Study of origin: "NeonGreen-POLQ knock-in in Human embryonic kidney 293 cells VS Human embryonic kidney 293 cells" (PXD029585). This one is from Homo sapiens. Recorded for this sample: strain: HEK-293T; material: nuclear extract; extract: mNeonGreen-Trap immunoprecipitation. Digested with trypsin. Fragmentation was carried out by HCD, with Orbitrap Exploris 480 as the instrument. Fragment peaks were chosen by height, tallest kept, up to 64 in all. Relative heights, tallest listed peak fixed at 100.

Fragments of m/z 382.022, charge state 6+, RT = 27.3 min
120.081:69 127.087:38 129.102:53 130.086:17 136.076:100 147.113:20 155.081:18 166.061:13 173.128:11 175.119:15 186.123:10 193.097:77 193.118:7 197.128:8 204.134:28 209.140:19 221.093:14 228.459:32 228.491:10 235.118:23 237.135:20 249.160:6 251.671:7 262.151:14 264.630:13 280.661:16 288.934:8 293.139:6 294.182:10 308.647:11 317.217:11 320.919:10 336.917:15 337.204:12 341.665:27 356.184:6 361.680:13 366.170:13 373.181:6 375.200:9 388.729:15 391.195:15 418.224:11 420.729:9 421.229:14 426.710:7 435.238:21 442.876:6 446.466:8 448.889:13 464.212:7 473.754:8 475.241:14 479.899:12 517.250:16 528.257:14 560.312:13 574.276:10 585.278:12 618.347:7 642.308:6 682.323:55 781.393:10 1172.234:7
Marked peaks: 175.119 is y1 +R | 262.151 is y2 +S | 528.257 is y4 +HE | 264.630 is y4++ | 585.278 is y5 +G | 293.139 is y5++ | 682.323 is y6 +P | 341.665 is y6++ | 781.393 is y7 +V | 642.308 is y11++ | 479.899 is y13+++ +GP | 221.093 is b2 +GY | 391.195 is b4 +LG | 361.680 is b7++ +PPH | 373.181 is b4-H2O | 193.097 is a2 | 517.250 is int(PPHQG) | 136.076 is Imm-Y
Sequence: GYLGPPHQGPPMHHVPGHESR
Confidence in the match: 0.99
Modified residues: none | Calculated mass: 2286.0865 Da | Share of listed intensity explained: 38% | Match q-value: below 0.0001 | From protein: Cleavage stimulation factor subunit 2 (CSTF2, P33240) | Protein's organism: Homo sapiens | Order not fixed by the main ion series: G1-Y2, L3-G4, P5-H7, G9-P10, P11-H14, H18-E19